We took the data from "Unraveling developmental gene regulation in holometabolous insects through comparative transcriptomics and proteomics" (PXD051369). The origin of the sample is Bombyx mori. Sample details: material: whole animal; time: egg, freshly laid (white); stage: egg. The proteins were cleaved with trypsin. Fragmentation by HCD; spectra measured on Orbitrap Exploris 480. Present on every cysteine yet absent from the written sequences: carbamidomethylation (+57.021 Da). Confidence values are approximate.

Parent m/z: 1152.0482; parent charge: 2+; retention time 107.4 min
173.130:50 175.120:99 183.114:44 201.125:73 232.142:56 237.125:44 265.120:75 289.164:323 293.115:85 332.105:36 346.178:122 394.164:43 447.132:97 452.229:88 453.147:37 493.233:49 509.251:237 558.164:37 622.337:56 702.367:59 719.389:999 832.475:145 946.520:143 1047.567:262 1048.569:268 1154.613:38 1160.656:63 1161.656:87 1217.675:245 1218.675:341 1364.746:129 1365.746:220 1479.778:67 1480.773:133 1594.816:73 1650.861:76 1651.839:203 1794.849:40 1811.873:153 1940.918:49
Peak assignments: 175.120 is y1 +R, 232.142 is y2 +G, 289.164 is y3 +G, 452.229 is y4 +Y, 509.251 is y5 +G, 622.337 is y6 +L, 719.389 is y7 +P, 832.475 is y8 +L, 946.520 is y9 +N, 1047.567 is y10 +T, 1160.656 is y11 +L, 1217.675 is y12 +G, 1364.746 is y13 +F, 1479.778 is y14 +D, 201.125 is b2 +VT, 493.233 is b4 +YE, 1794.849 is b16, 702.367 is y7-17, 183.114 is b2-18, 346.178 is b3-18, 173.130 is a2, 237.125 is int(TY-28), 265.120 is int(TY), 293.115 is int(YE), 332.105 is int(CGN), 394.164 is int(TYE), 447.132 is int(CGND), 453.147 is int(YEC), 1048.569 is y10 iso1, 1161.656 is y11 iso1, 1218.675 is y12 iso1
First choice: VTYECGNDFGLTNLPLGYGGR
ID confidence: 99%
Modified residues: only the fixed ones
Mass error: +5.6 ppm
Protein match: Chorion class B (BmCho-92, A0A0K2S2W8)
Organism: Bombyx mori
Precursor neutral mass: 2302.082 Da
Residues whose order the peaks leave open: V1-T2, Y3-E4, C5-N7